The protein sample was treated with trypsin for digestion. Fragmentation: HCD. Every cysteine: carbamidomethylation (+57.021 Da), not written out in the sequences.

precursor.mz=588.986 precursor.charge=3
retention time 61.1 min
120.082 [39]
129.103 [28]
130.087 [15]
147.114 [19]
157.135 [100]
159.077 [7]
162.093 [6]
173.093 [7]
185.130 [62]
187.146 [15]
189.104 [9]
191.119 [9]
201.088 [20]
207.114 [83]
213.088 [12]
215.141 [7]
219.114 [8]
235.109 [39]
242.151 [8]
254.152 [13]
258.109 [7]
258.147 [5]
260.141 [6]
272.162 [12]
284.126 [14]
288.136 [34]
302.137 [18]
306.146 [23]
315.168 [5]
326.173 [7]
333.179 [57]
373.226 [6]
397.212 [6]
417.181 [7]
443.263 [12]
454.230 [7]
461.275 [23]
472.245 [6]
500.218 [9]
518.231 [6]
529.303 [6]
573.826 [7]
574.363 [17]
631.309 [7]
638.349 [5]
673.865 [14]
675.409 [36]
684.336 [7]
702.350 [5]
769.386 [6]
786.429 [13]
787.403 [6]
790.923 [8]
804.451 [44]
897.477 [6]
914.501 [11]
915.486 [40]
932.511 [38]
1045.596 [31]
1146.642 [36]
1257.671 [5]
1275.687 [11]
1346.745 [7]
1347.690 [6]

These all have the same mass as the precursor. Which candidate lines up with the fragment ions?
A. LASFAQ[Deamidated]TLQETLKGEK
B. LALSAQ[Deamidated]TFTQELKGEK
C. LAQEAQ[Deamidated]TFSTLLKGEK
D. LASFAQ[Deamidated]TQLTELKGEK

A

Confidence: 99%
Marked peaks:
* 120.082 = immonium F
* 129.103 = y1-H2O
* 130.087 = y1-NH3
* 147.114 = y1
* 157.135 = a2
* 159.077 = int AS
* 173.093 = int AQ[Deamidated]-CO
* 185.130 = b2
* 187.146 = int TL-CO
* 191.119 = int FA-CO
* 201.088 = int AQ[Deamidated]
* 207.114 = int SF-CO
* 215.141 = int TL
* 219.114 = int FA
* 235.109 = int SF
* 242.151 = int LQ
* 254.152 = b3-H2O
* 258.109 = int QE
* 258.147 = y2-H2O
* 272.162 = b3
* 284.126 = int AQ[Deamidated]T-H2O
* 288.136 = int ASF-H2O
* 302.137 = int AQ[Deamidated]T
* 306.146 = int ASF
* 315.168 = y3-H2O
* 333.179 = y3
* 443.263 = y4-H2O
* 461.275 = y4
* 472.245 = int Q[Deamidated]TLQ
* 573.826 = y10++
* 574.363 = y5
* 638.349 = y11++
* 673.865 = y12++
* 675.409 = y6
* 702.350 = b7-H2O
* 790.923 = y14++
* 804.451 = y7
* 914.501 = y8-H2O
* 915.486 = y8-NH3
* 932.511 = y8
* 1045.596 = y9
* 1146.642 = y10
* 1257.671 = y11-H2O
* 1275.687 = y11